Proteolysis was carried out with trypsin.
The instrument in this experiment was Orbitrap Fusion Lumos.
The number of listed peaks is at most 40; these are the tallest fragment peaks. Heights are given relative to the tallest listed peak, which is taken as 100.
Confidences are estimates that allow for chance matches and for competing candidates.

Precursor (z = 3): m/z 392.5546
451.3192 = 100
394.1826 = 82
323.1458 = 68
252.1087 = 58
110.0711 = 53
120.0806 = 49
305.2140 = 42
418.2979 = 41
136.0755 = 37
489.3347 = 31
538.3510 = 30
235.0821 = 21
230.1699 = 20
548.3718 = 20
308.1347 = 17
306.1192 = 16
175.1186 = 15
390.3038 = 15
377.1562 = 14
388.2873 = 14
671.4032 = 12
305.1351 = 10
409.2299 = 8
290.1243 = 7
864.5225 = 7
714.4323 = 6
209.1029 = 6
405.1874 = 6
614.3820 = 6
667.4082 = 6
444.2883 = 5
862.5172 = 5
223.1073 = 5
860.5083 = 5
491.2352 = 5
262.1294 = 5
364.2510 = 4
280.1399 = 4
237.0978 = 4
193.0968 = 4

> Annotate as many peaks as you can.
y_1+ +K(tmtpro) 451.32, y_2+ +S 538.35, b_2+ +NH 252.11, b_3+ +A 323.15, b_4+ +A 394.18, b_5+ +P 491.24, y_3-H2O+ 667.41, b_2-NH3+ 235.08, b_3-H2O+ 305.14, b_3-NH3+ 306.12, b_4-NH3+ 377.16, internal-HA 209.10, internal-HAA 280.14, imm H 110.07, imm F 120.08, tag ion 305.21

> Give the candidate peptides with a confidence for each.
NHAAPFSK(tmtpro) (almost certain, 99%)

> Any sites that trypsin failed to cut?
Zero missed sites.

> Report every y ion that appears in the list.
y1 and y2.